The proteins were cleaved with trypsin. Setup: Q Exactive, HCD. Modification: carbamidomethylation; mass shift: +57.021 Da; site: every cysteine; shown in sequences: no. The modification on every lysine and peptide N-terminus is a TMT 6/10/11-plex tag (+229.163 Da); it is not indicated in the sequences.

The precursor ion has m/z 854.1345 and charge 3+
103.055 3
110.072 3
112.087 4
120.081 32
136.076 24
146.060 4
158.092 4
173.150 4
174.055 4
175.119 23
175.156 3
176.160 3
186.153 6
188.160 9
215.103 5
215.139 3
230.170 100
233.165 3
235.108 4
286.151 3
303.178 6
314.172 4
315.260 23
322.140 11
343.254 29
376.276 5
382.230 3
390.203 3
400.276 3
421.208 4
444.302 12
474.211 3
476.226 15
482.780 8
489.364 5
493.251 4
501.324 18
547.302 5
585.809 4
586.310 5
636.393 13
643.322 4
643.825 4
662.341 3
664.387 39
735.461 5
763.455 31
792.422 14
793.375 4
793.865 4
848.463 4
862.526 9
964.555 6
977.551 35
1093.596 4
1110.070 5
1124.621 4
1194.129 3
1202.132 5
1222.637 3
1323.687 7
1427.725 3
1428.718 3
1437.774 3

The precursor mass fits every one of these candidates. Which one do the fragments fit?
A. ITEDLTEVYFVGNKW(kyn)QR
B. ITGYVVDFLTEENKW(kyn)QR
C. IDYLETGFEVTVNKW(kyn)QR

Select B (ITGYVVDFLTEENKW(kyn)QR).

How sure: fairly confident
Matched peaks: tag ion at 230.170; b4 at 664.387; b7 at 977.551; imm(F) at 120.081; b5 at 763.455; b1 at 343.254; imm(Y) at 136.076; y1 at 175.119; a1 at 315.260; b3 at 501.324; y3-17 at 476.226; y10(2+) at 792.422; a4 at 636.393; b2 at 444.302; int. TGY at 322.140; b6 at 862.526; y5(2+) at 482.780; y8 at 1323.687; y5 at 964.555; y2 at 303.178; y6(2+) at 547.302; int. VD at 215.103; a5 at 735.461; b8 at 1124.621; y6 at 1093.596; p-17(3+) at 848.463; int. TGYV at 421.208; int. VVD at 314.172; y3 at 493.251; imm(R-17) at 112.087; y1-17 at 158.092; y7 at 1222.637; y8(2+) at 662.341; y2-17 at 286.151; int. LT at 215.139